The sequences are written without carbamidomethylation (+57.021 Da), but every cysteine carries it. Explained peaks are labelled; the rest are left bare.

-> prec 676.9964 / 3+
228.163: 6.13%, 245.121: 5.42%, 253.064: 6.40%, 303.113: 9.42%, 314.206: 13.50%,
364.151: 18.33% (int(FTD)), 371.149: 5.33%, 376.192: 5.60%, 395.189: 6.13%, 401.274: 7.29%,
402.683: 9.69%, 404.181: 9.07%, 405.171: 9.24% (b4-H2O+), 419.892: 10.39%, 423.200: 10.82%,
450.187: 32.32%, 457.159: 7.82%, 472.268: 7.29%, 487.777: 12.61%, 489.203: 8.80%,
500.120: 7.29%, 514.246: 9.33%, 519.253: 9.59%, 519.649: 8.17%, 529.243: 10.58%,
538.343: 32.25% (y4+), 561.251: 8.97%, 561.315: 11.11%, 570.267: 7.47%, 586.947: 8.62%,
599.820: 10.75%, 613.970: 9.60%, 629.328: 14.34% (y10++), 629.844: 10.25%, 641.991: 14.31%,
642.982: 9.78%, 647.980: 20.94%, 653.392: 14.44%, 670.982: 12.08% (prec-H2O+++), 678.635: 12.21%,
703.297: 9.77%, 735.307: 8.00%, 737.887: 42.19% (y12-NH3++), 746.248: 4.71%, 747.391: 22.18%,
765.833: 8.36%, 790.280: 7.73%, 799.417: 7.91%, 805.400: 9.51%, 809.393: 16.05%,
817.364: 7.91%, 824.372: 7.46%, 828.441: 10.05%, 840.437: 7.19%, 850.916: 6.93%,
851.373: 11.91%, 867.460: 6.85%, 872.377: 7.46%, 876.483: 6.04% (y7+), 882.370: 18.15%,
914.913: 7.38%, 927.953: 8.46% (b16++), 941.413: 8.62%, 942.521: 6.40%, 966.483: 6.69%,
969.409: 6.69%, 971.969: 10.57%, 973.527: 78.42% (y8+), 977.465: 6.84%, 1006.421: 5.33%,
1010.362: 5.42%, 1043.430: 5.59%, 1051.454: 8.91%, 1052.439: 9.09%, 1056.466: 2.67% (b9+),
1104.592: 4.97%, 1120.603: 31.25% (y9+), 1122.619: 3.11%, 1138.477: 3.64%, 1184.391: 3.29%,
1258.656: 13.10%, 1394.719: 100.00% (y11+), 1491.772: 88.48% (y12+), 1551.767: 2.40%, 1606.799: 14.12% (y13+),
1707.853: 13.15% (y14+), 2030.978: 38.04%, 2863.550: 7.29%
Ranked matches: {"SSFTDPHHFPSHNHIIR": "very high, 99%"}
Mods: none; Formula: C91H129N29O25; Calculated mass: 2027.9714 Da; Intensity explained: 40%; Bonds covered: 10 of 16; Precursor neutral mass: 2027.967 Da; Stretches of unproven order: S1-F3, S11-N13, H14-I16

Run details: Material from Mus musculus was analysed. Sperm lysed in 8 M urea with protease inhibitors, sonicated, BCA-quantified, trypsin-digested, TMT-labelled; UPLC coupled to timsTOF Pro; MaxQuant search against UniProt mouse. The sample: material: sperm from caudal epididymis; time: 8 weeks old; multiplexed genotypes: Tmem232 knockout and wild type. The peptides come from proteins digested with trypsin. Measured on timsTOF Pro. Where isotope peaks gave a fragment's charge, it was converted to its singly charged m/z.